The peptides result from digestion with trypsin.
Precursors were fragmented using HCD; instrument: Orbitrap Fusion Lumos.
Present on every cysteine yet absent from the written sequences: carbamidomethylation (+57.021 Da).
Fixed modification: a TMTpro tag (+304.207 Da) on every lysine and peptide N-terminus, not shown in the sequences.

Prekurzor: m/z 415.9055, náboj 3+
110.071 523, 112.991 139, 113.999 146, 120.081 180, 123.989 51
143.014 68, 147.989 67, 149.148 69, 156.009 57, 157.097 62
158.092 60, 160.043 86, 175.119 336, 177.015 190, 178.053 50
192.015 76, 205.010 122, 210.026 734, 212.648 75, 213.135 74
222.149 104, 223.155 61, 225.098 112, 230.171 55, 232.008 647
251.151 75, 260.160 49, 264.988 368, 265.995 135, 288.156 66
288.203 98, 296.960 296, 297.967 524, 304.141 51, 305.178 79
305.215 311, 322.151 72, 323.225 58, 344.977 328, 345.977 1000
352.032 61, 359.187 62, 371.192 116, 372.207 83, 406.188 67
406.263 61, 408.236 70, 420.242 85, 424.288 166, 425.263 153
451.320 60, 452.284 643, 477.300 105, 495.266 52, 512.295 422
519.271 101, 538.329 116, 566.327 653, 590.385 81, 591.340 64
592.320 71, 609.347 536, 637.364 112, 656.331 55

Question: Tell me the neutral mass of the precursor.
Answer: It is 1244.695 Da, since (m/z − 1.00728) × 3 gives that value.

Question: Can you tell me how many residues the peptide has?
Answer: Number of residues: 8.

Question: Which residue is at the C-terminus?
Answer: R, arginine.

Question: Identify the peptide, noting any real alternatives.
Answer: {"FNAPSHIR": "confident"}

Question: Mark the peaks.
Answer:
* 566.327 = b2
* 452.284 = b1
* 609.347 = y5
* 110.071 = imm. H
* 512.295 = y4
* 175.119 = y1
* 305.215 = tag ion
* 120.081 = imm. F
* 424.288 = a1
* 425.263 = y3
* 538.329 = a2
* 637.364 = b3
* 288.203 = y2
* 305.178 = y5^2+
* 213.135 = y3^2+
* 322.151 = internal-PSH
* 592.320 = y5-NH3
* 408.236 = y3-NH3
* 591.340 = y5-H2O
* 158.092 = y1-NH3
* 495.266 = y4-NH3
* 304.141 = internal-PSH-H2O